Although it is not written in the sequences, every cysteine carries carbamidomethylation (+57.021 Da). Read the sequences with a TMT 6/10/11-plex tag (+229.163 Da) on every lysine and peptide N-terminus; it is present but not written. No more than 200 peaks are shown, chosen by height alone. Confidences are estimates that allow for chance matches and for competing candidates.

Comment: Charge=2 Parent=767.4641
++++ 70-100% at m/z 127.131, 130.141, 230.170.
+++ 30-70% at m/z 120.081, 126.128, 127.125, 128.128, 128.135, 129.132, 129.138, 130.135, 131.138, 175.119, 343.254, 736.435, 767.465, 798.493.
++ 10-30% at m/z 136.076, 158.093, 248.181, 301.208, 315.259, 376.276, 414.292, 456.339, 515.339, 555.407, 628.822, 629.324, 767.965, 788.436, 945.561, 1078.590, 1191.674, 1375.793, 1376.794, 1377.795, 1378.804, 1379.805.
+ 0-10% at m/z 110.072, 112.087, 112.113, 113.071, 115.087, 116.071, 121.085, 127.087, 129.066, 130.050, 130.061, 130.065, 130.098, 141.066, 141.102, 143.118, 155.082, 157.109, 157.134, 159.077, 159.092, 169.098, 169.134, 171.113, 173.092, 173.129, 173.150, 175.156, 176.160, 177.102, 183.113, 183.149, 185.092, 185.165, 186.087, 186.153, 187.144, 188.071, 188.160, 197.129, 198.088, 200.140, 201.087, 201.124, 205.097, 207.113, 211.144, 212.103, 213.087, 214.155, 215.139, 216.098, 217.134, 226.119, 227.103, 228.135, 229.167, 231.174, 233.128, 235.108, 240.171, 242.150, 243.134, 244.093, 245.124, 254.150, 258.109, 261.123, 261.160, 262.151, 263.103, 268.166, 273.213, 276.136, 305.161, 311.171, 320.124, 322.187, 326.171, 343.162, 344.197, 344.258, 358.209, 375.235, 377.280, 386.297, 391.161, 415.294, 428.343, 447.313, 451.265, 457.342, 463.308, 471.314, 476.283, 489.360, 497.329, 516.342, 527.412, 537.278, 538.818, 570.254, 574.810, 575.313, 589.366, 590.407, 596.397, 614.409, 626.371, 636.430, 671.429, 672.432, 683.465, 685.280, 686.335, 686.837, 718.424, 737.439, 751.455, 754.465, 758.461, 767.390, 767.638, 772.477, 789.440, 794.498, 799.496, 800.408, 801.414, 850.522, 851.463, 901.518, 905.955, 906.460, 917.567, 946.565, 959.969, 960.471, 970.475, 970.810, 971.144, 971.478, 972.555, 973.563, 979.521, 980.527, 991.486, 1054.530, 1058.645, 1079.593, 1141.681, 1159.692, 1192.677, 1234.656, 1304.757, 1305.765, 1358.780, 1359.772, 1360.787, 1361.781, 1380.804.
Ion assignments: {"112.09": "imm R-NH3", "120.08": "imm F", "121.09": "imm F iso1", "126.13": "reporter ion", "127.13": "reporter ion", "127.13": "reporter ion", "128.13": "reporter ion", "128.14": "reporter ion", "129.13": "reporter ion", "129.14": "reporter ion", "130.14": "reporter ion", "130.14": "reporter ion", "131.14": "reporter ion", "157.11": "y1-H2O", "158.09": "y1-NH3", "175.12": "y1", "230.17": "intact tag", "231.17": "intact tag iso1", "245.12": "y2-NH3", "262.15": "y2", "315.26": "a1", "343.16": "int. VQD", "343.25": "b1", "344.26": "b1 iso1", "358.21": "y3-NH3", "375.24": "y3", "391.16": "int. QDF", "428.34": "a2", "456.34": "b2", "457.34": "b2 iso1", "476.28": "y4", "527.41": "a3", "555.41": "b3", "589.37": "y5", "683.47": "b4", "718.42": "y6-H2O", "736.44": "y6", "737.44": "y6 iso1", "758.46": "prec-H2O++", "767.47": "prec++", "767.97": "prec++ iso1", "798.49": "b5", "799.50": "b5 iso1", "851.46": "y7", "917.57": "a6", "945.56": "b6", "946.57": "b6 iso1", "979.52": "y8", "980.53": "y8 iso1", "1058.65": "b7", "1078.59": "y9", "1079.59": "y9 iso1", "1141.68": "b8-H2O", "1159.69": "b8", "1191.67": "y10", "1192.68": "y10 iso1"}
Best hit: LLVQDFLTLSR
Confidence in the match: 0.99
Theoretical neutral mass: 1532.9129 Da; Error: +0.5 ppm; Precursor neutral mass: 1532.914 Da; Residues the ladder does not order: none
Another precursor seems to contribute: AITASDIAYAEGLGFTIK/3 at m/z 767.10, with y1 376.28, b2 414.29, y2 489.36, b3 515.34, y3 590.41, b6 788.44, y5 794.50, b7 901.52, b8 972.56

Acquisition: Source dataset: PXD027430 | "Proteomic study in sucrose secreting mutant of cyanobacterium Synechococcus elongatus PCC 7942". The sample was sourced from Synechococcus elongatus PCC 7942 = FACHB-805. Experimental condition: strain: PCC 7942. The sample was digested using trypsin. The peptides were measured on Q Exactive HF.